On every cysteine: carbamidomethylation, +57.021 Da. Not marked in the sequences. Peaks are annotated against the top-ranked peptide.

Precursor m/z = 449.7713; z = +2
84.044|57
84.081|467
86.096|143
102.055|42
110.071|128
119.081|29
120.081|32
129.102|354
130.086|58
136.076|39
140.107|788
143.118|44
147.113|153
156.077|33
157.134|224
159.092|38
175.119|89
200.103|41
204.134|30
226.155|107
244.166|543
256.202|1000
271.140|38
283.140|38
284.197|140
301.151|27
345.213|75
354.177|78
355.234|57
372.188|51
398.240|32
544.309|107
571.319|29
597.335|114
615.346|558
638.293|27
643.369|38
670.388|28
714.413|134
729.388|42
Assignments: [(147.113, "y1+"), (244.166, "y2+"), (345.213, "y3+"), (544.309, "y6+"), (615.346, "y7+"), (714.413, "y8+"), (284.197, "b2+"), (355.234, "b3+"), (129.102, "y1-H2O+"), (130.086, "y1-NH3+"), (226.155, "y2-H2O+"), (398.240, "y4-H2O+"), (597.335, "y7-H2O+"), (157.134, "a1+"), (256.202, "a2+"), (200.103, "internal AGA"), (271.140, "internal AGAA"), (301.151, "internal GAAT"), (84.081, "imm K-NH3")]
Leading candidate: K(prop)VAGAATPK
Match probability: 90%
Molecular formula: C40H71N11O12; Calculated mass: 897.5284 Da; Protein match: Histone H1.3 (H1-3, P16402); Species: Homo sapiens; Precursor neutral mass: 897.528 Da

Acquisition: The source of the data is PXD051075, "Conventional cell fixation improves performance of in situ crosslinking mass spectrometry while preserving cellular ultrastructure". The study's record names Escherichia coli and Homo sapiens. Recorded for this sample: strain: A549; material: cells; treatment: 4% formaldehyde fixation; dose: 1 mM labeling reagent; time: 30 min labeling; medium: Ham's F-12K with 10% FBS. Proteolysis was carried out with trypsin. The instrument in this experiment was Orbitrap Eclipse; ions were fragmented by HCD.